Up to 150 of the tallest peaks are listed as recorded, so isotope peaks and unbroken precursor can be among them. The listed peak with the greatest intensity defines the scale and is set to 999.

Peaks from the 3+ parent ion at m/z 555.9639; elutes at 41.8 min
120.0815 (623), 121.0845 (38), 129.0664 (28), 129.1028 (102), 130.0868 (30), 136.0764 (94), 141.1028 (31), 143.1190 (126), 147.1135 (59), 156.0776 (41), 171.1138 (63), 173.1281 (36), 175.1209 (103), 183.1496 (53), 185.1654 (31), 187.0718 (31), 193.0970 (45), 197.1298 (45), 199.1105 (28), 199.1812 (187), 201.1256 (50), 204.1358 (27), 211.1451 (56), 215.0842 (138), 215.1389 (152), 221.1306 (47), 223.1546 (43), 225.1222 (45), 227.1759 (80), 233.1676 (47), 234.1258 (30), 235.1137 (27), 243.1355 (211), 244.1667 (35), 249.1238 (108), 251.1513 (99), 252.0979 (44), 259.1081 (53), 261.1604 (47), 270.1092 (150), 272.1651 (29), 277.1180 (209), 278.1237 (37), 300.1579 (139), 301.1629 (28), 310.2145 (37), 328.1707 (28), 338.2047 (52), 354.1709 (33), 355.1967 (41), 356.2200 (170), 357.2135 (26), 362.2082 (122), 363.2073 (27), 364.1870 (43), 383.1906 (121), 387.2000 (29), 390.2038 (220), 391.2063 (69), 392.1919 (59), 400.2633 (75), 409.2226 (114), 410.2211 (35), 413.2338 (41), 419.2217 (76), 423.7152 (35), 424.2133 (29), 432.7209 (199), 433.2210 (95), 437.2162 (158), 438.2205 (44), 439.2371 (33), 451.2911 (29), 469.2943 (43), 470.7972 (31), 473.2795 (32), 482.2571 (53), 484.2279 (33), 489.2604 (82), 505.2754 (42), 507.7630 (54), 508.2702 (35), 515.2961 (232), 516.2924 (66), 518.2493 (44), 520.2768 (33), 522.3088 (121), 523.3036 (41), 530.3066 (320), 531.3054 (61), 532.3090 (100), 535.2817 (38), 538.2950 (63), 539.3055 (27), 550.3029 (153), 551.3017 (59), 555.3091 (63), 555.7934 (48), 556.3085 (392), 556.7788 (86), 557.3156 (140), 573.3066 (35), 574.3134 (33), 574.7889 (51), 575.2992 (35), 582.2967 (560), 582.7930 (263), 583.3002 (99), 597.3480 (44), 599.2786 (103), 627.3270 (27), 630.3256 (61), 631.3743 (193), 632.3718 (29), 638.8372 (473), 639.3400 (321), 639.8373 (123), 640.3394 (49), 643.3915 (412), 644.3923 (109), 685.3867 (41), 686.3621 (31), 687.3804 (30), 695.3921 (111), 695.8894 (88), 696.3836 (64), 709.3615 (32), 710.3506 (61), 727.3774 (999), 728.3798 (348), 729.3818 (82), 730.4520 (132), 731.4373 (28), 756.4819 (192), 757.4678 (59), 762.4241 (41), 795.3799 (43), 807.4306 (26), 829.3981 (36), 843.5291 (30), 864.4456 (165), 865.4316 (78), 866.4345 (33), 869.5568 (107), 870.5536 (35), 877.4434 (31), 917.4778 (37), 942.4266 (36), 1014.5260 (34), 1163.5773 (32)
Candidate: [+27.9949]-TFIIGELHPDDRPK (prob. 85%)
Modifications: formylation on the N-terminus
Calculated monoisotopic mass: 1664.8522 Da
Share of listed intensity explained: 53%
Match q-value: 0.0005
Protein: Cytochrome b5 (CYB5A, P00167)
Location: 78-91
Species: Homo sapiens
Neutral mass: 1664.870 Da
Annotated peaks: 120.08 is imm. F | 121.08 is imm. F 13C | 129.10 is y1-H2O | 130.09 is y1-NH3 | 143.12 is internal IG-CO | 147.11 is y1 | 171.11 is internal IG | 187.07 is internal GE | 199.18 is internal II-CO | 215.14 is internal EL-CO | 223.15 is internal LH-CO | 225.12 is internal EL-H2O | 227.18 is internal II | 233.17 is internal FI-CO | 243.14 is internal EL | 244.17 is y2 | 249.12 is a2 | 251.15 is internal LH | 259.11 is b2-H2O | 261.16 is internal FI | 277.12 is b2 | 278.12 is b2 13C | 300.16 is internal IGE | 301.16 is internal IGE 13C | 362.21 is a3 | 364.19 is y6++ | 390.20 is b3 | 391.21 is b3 13C | 400.26 is y3 | 423.72 is y7-H2O++ | 424.21 is y7-H2O++ 13C | 432.72 is y7++ | 433.22 is y7++ 13C | 437.22 is internal GELH | 438.22 is internal GELH 13C | 489.26 is y8++ | 515.30 is y4 | 582.30 is y10++ | 582.79 is y10++ 13C | 583.30 is y10++ 13C2 | 630.33 is y5 | 638.84 is y11++ | 639.34 is y11++ 13C | 639.84 is y11++ 13C2 | 640.34 is y11++ 13C3 | 709.36 is y6-H2O | 710.35 is y6-NH3 | 727.38 is y6 | 728.38 is y6 13C | 729.38 is y6 13C2 | 864.45 is y7 | 1163.58 is y10

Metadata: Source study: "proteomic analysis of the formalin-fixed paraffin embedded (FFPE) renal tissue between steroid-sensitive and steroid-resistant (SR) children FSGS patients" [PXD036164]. Origin (species): Homo sapiens. Recorded for this sample: material: kidney biopsy, formalin-fixed paraffin-embedded; clinical group: focal segmental glomerulosclerosis (children). Digestion: trypsin. The spectra come from Q Exactive HF, and fragmentation was by HCD.